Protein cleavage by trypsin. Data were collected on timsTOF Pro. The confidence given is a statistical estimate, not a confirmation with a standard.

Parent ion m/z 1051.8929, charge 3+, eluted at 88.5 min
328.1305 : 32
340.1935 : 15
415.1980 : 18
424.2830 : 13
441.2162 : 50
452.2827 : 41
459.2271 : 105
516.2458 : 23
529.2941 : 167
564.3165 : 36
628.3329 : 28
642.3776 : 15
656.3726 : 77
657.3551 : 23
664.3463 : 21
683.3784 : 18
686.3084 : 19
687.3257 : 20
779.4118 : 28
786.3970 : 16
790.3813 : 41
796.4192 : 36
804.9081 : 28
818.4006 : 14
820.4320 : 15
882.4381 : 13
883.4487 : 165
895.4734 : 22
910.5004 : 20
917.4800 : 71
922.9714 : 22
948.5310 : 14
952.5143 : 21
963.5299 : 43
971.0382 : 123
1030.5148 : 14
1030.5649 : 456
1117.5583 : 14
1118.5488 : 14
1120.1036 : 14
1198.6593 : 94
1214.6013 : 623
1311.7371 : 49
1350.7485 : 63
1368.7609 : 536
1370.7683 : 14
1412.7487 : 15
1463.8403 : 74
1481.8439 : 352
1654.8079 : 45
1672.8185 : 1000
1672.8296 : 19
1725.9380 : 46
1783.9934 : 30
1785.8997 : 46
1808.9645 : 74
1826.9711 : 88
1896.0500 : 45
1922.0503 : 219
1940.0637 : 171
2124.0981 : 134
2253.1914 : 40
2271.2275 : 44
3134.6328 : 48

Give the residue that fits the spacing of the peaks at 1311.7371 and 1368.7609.
They sit 57.0238 apart, and that matches glycine (G) (residue mass 57.0215).

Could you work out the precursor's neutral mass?
First m/z − 1.00728, then × 3: 3152.657 Da.

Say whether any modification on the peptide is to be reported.
Yes, namely oxidation on M17.

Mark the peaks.
y11 (1214.6013), b14 (1368.7609), b10 (1030.5649), b15 (1481.8439), b19-H2O (1922.0503), b19 (1940.0637), y5 (529.2941), y8 (883.4487), y20 (2124.0981), int LPM[+15.9949]T (459.2271), b12 (1198.6593), b18 (1826.9711), b13++ (656.3726), b18-H2O (1808.9645), b15-H2O (1463.8403), b9 (917.4800), b14-H2O (1350.7485), b13 (1311.7371), y16 (1785.8997), b17 (1725.9380), y15-H2O (1654.8079), b22 (2271.2275), int PALGL (452.2827), b22-H2O (2253.1914), b11++ (564.3165), y6 (657.3551), y12++ (664.3463), int PSFPEQ (686.3084), y15 (1672.8296), int GLPM[+15.9949] (415.1980), y7 (786.3970), y9 (1030.5148), y10 (1117.5583)

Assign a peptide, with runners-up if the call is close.
HPPQGTVTVLPALGLPM[+15.9949]TLPSFPEQPVGEK
Confidence: 99%
Could also be: none